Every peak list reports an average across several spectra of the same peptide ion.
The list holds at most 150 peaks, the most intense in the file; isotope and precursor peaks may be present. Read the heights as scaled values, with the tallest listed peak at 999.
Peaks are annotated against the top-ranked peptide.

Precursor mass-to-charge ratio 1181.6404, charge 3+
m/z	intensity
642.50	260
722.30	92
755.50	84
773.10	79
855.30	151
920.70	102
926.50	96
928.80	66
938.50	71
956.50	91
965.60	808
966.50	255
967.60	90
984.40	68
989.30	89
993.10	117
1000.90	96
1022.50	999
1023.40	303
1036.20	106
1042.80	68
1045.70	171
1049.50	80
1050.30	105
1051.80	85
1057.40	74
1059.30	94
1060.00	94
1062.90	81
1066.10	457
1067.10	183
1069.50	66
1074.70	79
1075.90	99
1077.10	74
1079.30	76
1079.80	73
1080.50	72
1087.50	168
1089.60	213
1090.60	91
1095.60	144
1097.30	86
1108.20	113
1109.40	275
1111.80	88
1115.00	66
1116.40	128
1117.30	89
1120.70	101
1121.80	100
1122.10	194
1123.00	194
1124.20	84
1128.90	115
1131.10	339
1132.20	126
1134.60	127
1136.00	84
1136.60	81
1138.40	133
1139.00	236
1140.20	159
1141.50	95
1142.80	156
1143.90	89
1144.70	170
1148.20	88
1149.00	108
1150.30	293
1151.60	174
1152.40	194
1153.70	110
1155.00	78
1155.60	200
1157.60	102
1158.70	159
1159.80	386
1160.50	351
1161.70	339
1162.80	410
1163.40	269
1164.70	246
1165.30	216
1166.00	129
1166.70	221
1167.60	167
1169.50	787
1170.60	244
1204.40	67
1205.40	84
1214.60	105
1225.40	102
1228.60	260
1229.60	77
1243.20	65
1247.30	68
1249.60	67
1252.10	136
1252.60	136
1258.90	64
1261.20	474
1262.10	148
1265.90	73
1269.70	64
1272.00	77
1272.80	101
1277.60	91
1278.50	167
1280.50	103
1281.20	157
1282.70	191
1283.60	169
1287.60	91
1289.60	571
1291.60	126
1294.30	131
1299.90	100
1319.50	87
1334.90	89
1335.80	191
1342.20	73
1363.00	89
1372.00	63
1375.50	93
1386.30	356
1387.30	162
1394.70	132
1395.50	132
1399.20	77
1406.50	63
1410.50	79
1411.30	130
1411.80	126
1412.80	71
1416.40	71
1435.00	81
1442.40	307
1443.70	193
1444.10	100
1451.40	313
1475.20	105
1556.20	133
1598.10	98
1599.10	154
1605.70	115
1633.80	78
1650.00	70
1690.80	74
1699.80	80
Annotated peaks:
ion	m/z
y7	755.50
y9 +PI	965.60
y10 +G	1022.50
y11 +F	1169.50
y12 +I	1282.70
y13 +E	1411.80
y22(2+)	1228.60
y24(2+) +DV	1335.80
y25(2+) +T	1386.30
y30(2+)	1633.80
b10	1087.50
b20(2+)	1131.10
b22(2+) +IF	1261.20
b23(2+) +G	1289.60
b26(2+) +PIL	1451.40
b28(2+) +PI	1556.20
b29(2+) +V	1605.70
b10-H2O	1069.50
b25(2+) or y13-NH3	1394.70
b26-H2O(2+) or y26(2+)	1442.40
y9 isotope	966.50
y10 isotope	1023.40
y11 isotope	1170.60
y12 isotope	1283.60
y13 isotope	1412.80
Peptide candidates:
1. YIAPTILTDVDPNSKVM[+15.9949]QEEIFGPILPIVSVK - 98%
Modifications: oxidation on M17
Calculated monoisotopic mass: 3541.8994 Da
Intensity explained: 32%
Species: Rattus norvegicus
Order not fixed by the main ion series: Y1-I2, A3-L7, D9-V10, D11-E19, P24-I25, P27-I28, S30-K32

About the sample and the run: The sample was prepared from Rattus norvegicus. Fragmentation by CID. Fragments were measured at unit resolution, so match them within 0.5 m/z.